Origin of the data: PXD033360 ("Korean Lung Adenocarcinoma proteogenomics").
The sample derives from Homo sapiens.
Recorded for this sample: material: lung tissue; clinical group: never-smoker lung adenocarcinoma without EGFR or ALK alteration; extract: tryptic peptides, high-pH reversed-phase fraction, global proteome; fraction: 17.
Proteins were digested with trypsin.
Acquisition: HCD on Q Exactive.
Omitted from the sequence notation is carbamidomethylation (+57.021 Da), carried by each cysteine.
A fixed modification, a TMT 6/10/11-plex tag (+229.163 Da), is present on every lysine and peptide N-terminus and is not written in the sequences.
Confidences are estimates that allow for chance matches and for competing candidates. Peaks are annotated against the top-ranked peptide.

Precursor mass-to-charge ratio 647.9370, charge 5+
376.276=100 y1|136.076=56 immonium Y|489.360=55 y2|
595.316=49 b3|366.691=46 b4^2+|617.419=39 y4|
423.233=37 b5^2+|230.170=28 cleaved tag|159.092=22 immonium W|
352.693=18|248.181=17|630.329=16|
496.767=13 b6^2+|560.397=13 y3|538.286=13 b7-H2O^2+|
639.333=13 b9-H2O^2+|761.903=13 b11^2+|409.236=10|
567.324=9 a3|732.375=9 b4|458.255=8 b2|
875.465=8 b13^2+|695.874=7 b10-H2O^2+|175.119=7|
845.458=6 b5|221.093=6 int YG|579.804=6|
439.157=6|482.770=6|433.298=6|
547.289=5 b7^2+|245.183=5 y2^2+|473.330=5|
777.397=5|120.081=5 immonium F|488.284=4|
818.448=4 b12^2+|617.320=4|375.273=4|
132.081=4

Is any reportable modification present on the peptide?
Yes. Modification list: oxidation on M15.

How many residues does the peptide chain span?
Its length is 24 residues.

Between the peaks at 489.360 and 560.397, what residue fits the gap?
Gap: 71.037 | Match: alanine (A) | Residue mass: 71.037

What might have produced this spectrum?
1. NNHHLFTTTINLNSM[+15.9949]NDGWYGALK | good

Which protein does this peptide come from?
Tight junction protein 1 (TJP1, Q07157), residues 764 to 787.

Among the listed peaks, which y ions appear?
y1, y2, y3 and y4.

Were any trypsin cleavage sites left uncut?
The peptide contains none.

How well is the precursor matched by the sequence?
+6.2 ppm, based on a calculated m/z of 647.9330.